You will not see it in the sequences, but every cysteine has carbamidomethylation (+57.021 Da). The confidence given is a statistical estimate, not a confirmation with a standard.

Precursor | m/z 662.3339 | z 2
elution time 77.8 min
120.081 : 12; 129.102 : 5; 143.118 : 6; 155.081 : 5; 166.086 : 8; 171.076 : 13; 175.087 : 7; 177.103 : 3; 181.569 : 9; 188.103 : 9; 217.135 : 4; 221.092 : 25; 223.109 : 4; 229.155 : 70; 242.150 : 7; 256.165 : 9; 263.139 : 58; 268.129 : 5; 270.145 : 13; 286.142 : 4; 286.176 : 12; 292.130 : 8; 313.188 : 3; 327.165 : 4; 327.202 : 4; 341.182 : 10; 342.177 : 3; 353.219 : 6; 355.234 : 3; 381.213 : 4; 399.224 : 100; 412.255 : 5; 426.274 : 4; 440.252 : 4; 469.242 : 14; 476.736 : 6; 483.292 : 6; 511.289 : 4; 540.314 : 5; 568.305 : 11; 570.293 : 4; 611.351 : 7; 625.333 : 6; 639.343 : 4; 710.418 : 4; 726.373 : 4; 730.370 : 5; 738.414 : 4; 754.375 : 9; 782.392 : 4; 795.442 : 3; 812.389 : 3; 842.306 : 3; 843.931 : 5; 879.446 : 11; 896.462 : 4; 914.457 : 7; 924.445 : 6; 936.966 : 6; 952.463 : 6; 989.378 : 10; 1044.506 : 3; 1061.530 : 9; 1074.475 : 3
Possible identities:
- AAKIAEESNFPF (high)
Precursor error: +1.9 ppm; Share of listed intensity explained: 17%; Cleavages seen: 3 of 11; Protein's organism: Homo sapiens; Residues the ladder does not order: A1-N9
Assignments: 120.081 [immonium F]; 166.086 [y1]; 263.139 [y2]; 782.392 [b8-H2O]; 896.462 [b9-H2O]; 914.457 [b9]; 1044.506 [b10-NH3]; 1061.530 [b10]

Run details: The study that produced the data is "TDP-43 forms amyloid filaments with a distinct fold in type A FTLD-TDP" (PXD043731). This one is from Homo sapiens. The peptides come from proteins digested with chymotrypsin. The mass spectrometer used was Orbitrap Eclipse, with HCD as the fragmentation method.